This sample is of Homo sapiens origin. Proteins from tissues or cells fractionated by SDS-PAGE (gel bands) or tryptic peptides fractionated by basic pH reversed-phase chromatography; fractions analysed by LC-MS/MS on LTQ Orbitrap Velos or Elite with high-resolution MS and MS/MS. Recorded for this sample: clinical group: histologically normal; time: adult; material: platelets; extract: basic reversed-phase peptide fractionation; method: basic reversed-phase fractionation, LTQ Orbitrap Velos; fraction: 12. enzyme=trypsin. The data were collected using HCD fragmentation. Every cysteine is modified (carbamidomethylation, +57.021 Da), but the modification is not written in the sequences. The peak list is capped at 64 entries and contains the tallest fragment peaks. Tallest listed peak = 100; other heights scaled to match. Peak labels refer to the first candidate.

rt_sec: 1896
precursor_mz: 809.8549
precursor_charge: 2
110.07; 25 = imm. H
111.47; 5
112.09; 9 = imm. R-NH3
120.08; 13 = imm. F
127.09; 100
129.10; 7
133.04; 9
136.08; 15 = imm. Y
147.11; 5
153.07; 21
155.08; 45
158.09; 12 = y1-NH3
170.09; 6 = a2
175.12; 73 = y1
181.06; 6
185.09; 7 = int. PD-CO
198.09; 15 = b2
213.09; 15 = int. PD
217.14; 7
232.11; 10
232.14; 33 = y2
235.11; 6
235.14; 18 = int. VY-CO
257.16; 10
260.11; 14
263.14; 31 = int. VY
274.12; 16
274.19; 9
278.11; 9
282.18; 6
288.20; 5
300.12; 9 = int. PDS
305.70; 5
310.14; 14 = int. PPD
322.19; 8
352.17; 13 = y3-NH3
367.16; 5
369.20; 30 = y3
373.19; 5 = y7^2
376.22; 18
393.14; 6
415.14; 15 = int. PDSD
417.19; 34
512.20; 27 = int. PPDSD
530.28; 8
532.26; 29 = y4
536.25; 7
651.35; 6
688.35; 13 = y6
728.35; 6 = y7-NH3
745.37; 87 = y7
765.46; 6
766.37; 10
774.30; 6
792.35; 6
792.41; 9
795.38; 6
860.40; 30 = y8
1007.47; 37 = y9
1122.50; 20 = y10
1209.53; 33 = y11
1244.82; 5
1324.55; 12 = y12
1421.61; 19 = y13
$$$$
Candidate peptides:
1. [Carbamyl]-GPPDSDFDGGVYHGR (good)
Modifications: carbamylation on the N-terminus
Molecular formula: C69H95N21O25
Protein match: Ubiquitin-conjugating enzyme E2 J1 (UBE2J1, Q9Y385)
Species: Homo sapiens
Observed mass: 1617.695 Da
Order not shown by the fragments: G1-P2, G10-V11